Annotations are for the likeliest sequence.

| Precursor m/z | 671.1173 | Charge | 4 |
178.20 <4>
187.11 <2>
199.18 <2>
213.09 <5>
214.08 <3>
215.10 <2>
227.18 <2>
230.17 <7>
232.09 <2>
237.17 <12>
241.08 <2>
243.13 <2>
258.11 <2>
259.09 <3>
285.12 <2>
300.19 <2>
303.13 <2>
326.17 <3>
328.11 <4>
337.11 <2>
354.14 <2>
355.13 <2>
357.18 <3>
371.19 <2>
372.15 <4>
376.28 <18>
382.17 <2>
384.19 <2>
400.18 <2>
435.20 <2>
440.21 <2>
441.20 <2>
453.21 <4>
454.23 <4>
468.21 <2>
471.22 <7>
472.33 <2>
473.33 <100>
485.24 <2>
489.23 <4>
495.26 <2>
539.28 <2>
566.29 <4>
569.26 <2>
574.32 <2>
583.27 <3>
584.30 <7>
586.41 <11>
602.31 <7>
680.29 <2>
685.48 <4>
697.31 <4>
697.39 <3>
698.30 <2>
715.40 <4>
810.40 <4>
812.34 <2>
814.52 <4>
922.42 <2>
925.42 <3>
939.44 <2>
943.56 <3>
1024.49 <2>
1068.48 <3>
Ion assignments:
| m/z | ion |
|---|---|
| 376.28 | y1 |
| 473.33 | y2 |
| 237.17 | y2(2+) |
| 586.41 | y3 |
| 685.48 | y4 |
| 814.52 | y5 |
| 943.56 | y6 |
| 232.09 | b3 |
| 303.13 | b4 |
| 489.23 | b6 |
| 602.31 | b7 |
| 715.40 | b8 |
| 214.08 | b3-H2O |
| 285.12 | b4-H2O |
| 372.15 | b5-H2O |
| 471.22 | b6-H2O |
| 584.30 | b7-H2O |
| 697.39 | b8-H2O |
| 574.32 | a7 |
| 187.11 | int SV |
| 199.18 | int LI-CO |
| 213.09 | int DP |
| 215.10 | int VD |
| 227.18 | int LI |
| 241.08 | int EE-H2O |
| 243.13 | int LE |
| 258.11 | int QE |
| 259.09 | int EE |
| 300.19 | int SVL |
| 326.17 | int PDL |
| 328.11 | int DPD |
| 357.18 | int DLQ |
| 371.19 | int LQE |
| 441.20 | int DPDL |
| 454.23 | int PDLQ |
| 485.24 | int LQEN |
| 583.27 | int PDLQE |
| 697.31 | int PDLQEN |
| 230.17 | whole tag |
Sequence: SSGASVLIVDPDLQENLEEVLPK(tmt)
Conf.: 0.99
Molecular formula: C115[13C]4H198N27[15N]O41
Calculated mass: 2680.4374 Da
Mass error: +1.0 ppm
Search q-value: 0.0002
Protein: Long-chain fatty acid transport protein 5 (Slc27a5, Q4LDG0)
Location: 218-240
Precursor neutral mass: 2680.440 Da
Residues whose order the peaks leave open: S1-G3, S5-V6, V9-L17

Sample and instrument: The material is from Mus musculus. Conditions of this sample: run type: fraction series; material: liver; genotype: Hlcs floxed; time: 24 h fasted; tmt mix: eGFP-injected control and iCre-injected Hlcs liver knockout; fraction: 19. Enzyme used for proteolysis: trypsin. Spectra were acquired by HCD fragmentation; the instrument was Orbitrap Fusion Lumos.